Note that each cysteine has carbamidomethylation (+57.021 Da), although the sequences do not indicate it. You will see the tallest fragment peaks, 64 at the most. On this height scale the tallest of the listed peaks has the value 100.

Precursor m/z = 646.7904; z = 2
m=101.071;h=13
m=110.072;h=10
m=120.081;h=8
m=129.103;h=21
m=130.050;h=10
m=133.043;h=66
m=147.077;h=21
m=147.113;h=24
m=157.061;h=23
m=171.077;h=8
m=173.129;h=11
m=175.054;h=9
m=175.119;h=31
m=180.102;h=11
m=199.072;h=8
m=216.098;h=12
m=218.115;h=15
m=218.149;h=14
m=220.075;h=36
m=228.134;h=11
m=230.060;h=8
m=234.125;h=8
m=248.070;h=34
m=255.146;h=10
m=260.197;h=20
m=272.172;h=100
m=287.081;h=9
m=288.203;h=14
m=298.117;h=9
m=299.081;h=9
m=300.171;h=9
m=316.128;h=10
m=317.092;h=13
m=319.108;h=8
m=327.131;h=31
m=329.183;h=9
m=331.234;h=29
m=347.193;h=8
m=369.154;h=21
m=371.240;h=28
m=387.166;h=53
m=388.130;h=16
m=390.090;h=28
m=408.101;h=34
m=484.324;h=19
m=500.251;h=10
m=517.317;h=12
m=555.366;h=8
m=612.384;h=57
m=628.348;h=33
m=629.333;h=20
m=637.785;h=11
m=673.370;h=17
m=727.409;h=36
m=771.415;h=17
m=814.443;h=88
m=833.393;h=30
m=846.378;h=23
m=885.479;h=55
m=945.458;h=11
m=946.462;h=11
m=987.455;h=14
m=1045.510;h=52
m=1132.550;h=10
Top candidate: CSCASDGALVPR (0.99)
Formula: C50H85N17O19S2
Precursor mass error: +1.0 ppm
Explained intensity: 51%
Backbone bonds with an ion: 11 of 11
Fragment assignments:
ion	m/z
a1	133.043
y1	175.119
a2	220.075
b2-H2O	230.060
b2	248.070
y2-NH3	255.146
y2	272.172
internal SCA	319.108
y3	371.240
b3-H2O	390.090
b3	408.101
y4	484.324
y5	555.366
y6	612.384
parent-H2O 2+	637.785
y7	727.409
y8	814.443
y9	885.479
y10	1045.510
y11	1132.550

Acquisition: The sample originates from Homo sapiens. Conditions of this sample: material: colorectal tissue, microdissected cells (FFPE); clinical group: normal mucosa. The protease here was trypsin. How were the ions fragmented? By HCD.